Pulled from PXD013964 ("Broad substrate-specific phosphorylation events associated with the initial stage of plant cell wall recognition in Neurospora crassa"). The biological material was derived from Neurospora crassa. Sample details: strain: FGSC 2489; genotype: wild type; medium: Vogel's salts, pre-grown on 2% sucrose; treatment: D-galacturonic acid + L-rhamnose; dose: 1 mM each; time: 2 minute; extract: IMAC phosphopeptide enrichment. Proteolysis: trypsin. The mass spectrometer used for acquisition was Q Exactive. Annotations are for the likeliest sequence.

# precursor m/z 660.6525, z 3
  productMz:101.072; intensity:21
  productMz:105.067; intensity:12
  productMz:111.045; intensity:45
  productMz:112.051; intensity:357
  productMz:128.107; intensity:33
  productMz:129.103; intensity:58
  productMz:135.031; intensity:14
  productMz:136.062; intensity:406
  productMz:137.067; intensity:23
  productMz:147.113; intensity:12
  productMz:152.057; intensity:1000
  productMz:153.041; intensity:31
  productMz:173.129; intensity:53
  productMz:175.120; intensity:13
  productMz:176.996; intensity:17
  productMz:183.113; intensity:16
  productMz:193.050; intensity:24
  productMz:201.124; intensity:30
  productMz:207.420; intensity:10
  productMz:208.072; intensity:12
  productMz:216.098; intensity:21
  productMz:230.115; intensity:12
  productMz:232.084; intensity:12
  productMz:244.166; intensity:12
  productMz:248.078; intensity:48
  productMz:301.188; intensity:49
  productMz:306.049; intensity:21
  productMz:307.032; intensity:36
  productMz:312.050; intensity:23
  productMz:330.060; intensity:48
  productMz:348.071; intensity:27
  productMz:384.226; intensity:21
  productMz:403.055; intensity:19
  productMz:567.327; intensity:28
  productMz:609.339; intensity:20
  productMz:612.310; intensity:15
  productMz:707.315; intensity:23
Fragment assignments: 129.103 y1-H2O, 173.129 a2, 301.188 y3, 201.124 b2, 707.315 y6, 101.072 imm Q, 384.226 y4-H3PO4, 609.339 y6-H3PO4, 183.113 b2-H2O, 147.113 y1
Ranked matches:
* VTSQTTQQAEAKPQT[Phospho]PGK, probability 90%
Modifications: phosphorylation on T15
Calculated mass: 1978.9361 Da
Bonds covered: 4 of 17
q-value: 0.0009
Protein match: SWR1-complex protein 3 domain-containing protein (NCU06928, Q7S3C5)
Protein positions: 225-242
Measured neutral mass: 1978.936 Da